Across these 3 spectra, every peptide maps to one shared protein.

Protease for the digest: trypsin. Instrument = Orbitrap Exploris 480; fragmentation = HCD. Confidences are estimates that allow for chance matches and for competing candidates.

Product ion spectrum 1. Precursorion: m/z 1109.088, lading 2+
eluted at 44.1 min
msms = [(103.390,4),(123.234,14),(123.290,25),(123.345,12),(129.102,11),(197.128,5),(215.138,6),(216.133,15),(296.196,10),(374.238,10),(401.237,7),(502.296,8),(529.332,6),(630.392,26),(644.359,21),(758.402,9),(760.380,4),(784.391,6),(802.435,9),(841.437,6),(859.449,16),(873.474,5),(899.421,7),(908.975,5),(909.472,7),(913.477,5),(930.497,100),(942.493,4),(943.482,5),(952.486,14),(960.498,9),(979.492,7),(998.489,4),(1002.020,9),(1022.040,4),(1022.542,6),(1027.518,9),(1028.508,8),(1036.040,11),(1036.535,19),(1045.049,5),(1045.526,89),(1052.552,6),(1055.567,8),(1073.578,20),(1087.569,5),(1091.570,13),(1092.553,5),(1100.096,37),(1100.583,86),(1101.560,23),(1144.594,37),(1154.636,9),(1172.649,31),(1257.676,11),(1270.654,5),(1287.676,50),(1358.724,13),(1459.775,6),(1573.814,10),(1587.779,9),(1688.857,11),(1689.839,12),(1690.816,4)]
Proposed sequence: ITVSKDNTTIVN[+0.9840]GAGDKQNIK - 99%
Peak assignments: 129.102 y1-H2O, 197.128 b2-H2O, 215.138 b2, 216.133 internal-SK, 296.196 b3-H2O, 374.238 y3, 401.237 b4, 502.296 y4, 529.332 b5, 630.392 y5, 644.359 b6, 758.402 b7, 802.435 y7, 841.437 b8-H2O, 859.449 b8, 873.474 y8, 908.975 y17(2+), 909.472 y17(2+) iso1, 913.477 y9-NH3, 930.497 y9, 942.493 b9-H2O, 952.486 y18(2+), 960.498 b9, 979.492 b19(2+), 1002.020 y19(2+), 1027.518 y10-H2O, 1036.040 b20(2+), 1036.535 b20(2+) iso1, 1045.526 y10, 1052.552 y20(2+), 1055.567 b10-H2O, 1073.578 b10, 1100.583 prec-NH3(2+), 1144.594 y11, 1154.636 b11-H2O, 1172.649 b11, 1257.676 y12, 1270.654 b12-NH3, 1287.676 b12, 1358.724 y13, 1459.775 y14, 1573.814 y15, 1587.779 b16

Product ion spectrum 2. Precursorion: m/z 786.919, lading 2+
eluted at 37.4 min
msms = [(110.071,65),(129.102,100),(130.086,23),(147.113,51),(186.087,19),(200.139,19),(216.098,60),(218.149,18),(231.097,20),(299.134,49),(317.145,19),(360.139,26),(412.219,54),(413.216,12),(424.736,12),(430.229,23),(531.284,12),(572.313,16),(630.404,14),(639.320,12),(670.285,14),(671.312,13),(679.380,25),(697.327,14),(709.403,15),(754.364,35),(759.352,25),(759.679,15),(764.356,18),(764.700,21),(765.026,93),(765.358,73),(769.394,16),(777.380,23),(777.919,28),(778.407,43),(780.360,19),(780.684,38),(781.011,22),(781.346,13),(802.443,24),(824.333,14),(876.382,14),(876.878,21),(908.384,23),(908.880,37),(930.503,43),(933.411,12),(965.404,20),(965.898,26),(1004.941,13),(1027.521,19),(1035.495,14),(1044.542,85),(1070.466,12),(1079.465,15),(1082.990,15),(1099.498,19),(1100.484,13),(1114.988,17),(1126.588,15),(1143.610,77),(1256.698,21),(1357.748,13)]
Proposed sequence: NTTIVNGAGDKQNIK - 99%
Peak assignments: 129.102 y1-H2O, 130.086 y1-NH3, 147.113 y1, 186.087 internal-GAG, 216.098 b2, 299.134 b3-H2O, 317.145 b3, 412.219 b4-H2O, 430.229 b4, 572.313 y11(2+), 630.404 y5, 679.380 y13(2+), 754.364 b8-NH3, 777.919 prec-H2O(2+), 778.407 prec-NH3(2+), 802.443 y7, 930.503 y9, 1027.521 y10-NH3, 1044.542 y10, 1126.588 y11-NH3, 1143.610 y11, 1256.698 y12, 1357.748 y13

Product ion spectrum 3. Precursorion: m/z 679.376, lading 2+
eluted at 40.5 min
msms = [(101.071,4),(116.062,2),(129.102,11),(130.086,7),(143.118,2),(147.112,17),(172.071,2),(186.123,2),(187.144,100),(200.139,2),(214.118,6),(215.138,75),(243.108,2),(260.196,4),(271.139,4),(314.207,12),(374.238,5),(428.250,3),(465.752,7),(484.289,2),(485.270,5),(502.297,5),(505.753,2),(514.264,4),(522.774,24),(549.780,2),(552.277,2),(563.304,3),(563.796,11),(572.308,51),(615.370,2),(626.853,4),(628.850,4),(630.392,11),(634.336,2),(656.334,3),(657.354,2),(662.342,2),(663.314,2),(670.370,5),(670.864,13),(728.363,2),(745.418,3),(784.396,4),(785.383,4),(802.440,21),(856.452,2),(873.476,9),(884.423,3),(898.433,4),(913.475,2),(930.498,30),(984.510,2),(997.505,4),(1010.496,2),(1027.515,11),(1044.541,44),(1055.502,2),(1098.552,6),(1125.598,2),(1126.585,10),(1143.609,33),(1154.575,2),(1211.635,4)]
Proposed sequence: TIVNGAGDKQNIK - 99%
Peak assignments: 101.071 imm Q, 129.102 y1-H2O, 130.086 y1-NH3, 147.112 y1, 172.071 internal-NG, 186.123 internal-VN-CO, 187.144 a2, 214.118 internal-VN, 215.138 b2, 243.108 internal-QN, 260.196 y2, 271.139 internal-VNG, 314.207 b3, 374.238 y3, 428.250 b4, 465.752 y9(2+), 484.289 y4-H2O, 485.270 b5, 502.297 y4, 514.264 y10-NH3(2+), 522.774 y10(2+), 549.780 b11(2+), 563.304 y11-H2O(2+), 563.796 y11-NH3(2+), 572.308 y11(2+), 628.850 y12(2+), 630.392 y5, 670.370 prec-H2O(2+), 670.864 prec-NH3(2+), 728.363 b8, 745.418 y6, 802.440 y7, 856.452 b9, 873.476 y8, 913.475 y9-NH3, 930.498 y9, 984.510 b10, 1027.515 y10-NH3, 1044.541 y10, 1098.552 b11, 1125.598 y11-H2O, 1126.585 y11-NH3, 1143.609 y11, 1211.635 b12

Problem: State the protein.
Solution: Chaperonin GroEL (groL, A0A139LU47, Bacteroides intestinalis).

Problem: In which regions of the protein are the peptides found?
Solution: ITVSKDNTTIVNGAGDKQNIK (323-343), NTTIVNGAGDKQNIK (329-343), TIVNGAGDKQNIK (331-343).

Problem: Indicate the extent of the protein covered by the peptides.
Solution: The peptides cover 21 of the 545 residues, i.e. 4%.